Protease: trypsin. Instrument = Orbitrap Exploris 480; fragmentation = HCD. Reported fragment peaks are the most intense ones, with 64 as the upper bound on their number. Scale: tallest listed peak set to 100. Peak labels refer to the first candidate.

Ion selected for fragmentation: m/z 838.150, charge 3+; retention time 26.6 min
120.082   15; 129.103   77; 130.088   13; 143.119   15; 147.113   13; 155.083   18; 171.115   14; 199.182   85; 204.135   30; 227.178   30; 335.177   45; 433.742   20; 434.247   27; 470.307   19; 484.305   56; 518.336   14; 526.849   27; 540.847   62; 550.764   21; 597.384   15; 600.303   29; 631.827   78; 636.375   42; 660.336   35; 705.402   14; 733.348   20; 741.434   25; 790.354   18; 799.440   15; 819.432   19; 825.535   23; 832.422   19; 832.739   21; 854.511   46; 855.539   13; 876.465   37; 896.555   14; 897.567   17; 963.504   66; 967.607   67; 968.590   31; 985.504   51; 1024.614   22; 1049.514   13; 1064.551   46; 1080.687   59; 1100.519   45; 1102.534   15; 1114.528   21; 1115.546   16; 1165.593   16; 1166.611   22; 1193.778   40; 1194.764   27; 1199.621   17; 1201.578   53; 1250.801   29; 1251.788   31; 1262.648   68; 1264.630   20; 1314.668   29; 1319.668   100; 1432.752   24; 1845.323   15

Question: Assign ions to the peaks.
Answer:
* 1319.67 = y14
* 199.18 = a2
* 631.83 = y13^2
* 129.10 = y1-H2O
* 1262.65 = y13
* 967.61 = b9
* 963.50 = y10
* 540.85 = b10^2
* 1080.69 = b10
* 484.31 = b9^2
* 1064.55 = y11
* 335.18 = y3
* 1193.78 = b11
* 876.47 = y9
* 660.34 = y14^2
* 227.18 = b2
* 204.14 = y2
* 1250.80 = b12
* 434.25 = y4
* 1432.75 = y15
* 825.54 = b7
* 819.43 = y8
* 155.08 = internal-GP
* 1165.59 = y12
* 597.38 = b11^2
* 143.12 = internal-VA-CO
* 171.12 = internal-VA
* 705.40 = y7
* 896.56 = b8
* 130.09 = y1-NH3
* 147.11 = y1

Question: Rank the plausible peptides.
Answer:
* LIKKENVAAILGPTTSGNSLAVMGK | 99%